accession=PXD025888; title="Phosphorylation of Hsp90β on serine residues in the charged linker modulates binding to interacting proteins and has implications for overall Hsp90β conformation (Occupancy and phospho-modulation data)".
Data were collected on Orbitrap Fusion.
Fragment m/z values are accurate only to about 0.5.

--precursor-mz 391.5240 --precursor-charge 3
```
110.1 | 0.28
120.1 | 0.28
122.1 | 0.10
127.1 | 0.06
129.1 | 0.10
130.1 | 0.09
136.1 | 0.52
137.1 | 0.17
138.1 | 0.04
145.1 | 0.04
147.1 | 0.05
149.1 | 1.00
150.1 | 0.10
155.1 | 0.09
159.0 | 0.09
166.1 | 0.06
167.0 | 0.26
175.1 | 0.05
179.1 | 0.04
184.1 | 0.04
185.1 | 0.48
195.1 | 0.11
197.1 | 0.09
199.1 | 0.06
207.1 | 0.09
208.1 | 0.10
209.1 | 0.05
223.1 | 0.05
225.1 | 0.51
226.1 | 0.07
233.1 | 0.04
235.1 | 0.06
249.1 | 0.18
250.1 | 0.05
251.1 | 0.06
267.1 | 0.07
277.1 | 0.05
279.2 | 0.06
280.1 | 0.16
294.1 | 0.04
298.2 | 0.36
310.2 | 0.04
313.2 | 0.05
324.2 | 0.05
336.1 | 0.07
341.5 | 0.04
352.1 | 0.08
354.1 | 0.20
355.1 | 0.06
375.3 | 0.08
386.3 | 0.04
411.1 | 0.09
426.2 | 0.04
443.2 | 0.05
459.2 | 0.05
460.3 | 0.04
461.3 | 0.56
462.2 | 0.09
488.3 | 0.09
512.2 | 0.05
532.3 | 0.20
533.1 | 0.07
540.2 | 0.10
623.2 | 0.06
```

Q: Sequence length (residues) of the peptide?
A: The peptide has 10 residues.

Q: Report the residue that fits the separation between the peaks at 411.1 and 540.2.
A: The separation is 129.1, consistent with glutamate (E) at residue mass 129.0.

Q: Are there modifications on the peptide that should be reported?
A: Yes, the peptide bears a heavy SILAC label on R10.

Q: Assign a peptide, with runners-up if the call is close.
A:
#1 SHEGETAYIR(+10) (confidence 99%)

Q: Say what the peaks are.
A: 185.1 is y1 | 298.2 is y2 | 461.3 is y3 | 532.3 is y4 | 225.1 is b2 | 354.1 is b3 | 411.1 is b4 | 540.2 is b5 | 443.2 is y3-18 | 207.1 is b2-18 | 336.1 is b3-18 | 623.2 is b6-18 | 197.1 is a2 | 110.1 is H immonium | 136.1 is Y immonium | 355.1 is b3+i | 462.2 is y3+i | 533.1 is y4+i

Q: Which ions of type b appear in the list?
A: b2, b3, b4 and b5.